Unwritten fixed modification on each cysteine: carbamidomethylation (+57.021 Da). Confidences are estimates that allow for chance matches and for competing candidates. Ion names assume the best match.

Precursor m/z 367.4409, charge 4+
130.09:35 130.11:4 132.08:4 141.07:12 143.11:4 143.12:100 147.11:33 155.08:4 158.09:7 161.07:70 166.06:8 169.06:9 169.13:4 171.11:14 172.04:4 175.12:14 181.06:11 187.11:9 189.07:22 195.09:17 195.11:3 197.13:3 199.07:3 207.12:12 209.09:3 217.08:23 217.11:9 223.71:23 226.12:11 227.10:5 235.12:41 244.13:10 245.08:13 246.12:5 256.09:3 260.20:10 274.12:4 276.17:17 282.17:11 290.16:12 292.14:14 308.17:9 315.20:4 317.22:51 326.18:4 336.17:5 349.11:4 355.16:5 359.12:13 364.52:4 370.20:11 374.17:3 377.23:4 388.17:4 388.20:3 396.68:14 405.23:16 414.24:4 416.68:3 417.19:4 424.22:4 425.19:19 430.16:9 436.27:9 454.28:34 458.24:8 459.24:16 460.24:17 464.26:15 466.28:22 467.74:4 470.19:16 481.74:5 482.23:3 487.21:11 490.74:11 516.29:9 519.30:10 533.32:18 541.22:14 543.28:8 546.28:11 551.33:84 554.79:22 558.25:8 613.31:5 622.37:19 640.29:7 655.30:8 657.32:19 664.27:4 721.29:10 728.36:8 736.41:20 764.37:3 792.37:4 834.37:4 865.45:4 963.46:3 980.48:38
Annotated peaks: y_1 (147.11); y_2 (260.20); y_3 (317.22); y_4 (454.28); y_5 (551.33); y_5++ (276.17); y_6 (622.37); y_7 (736.41); y_8 (865.45); y_9 (980.48); y_9++ (490.74); y_10++ (554.79); y_10+++ (370.20); b_2 (189.07); y_1-NH3 (130.09); y_4-H2O (436.27); y_9-NH3 (963.46); y_9-H2O++ (481.74); y_9-NH3++ (482.23); y_10-NH3++ (546.28); a_2 (161.07); internal-PHG (292.14); internal-HGL (308.17); internal-DQ[+0.9840]N (359.12); internal-PHGL (405.23); internal-AVKD (414.24); internal-DQ[+0.9840]NA (430.16); internal-KDQ[+0.9840]N (487.21)
Best hit: GMAVKDQ[+0.9840]NAPHGLK
Assignment confidence: more likely than not
Other candidates: GMAVKDQN[+0.9840]APHGLK - less likely
Precursor neutral mass: 1465.734 Da

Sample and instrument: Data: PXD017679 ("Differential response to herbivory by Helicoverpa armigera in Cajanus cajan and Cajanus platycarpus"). Organism(s): Cajanus cajan. Recorded for this sample: material: leaf. Proteolytic enzyme: trypsin. The spectra were recorded on Q Exactive HF.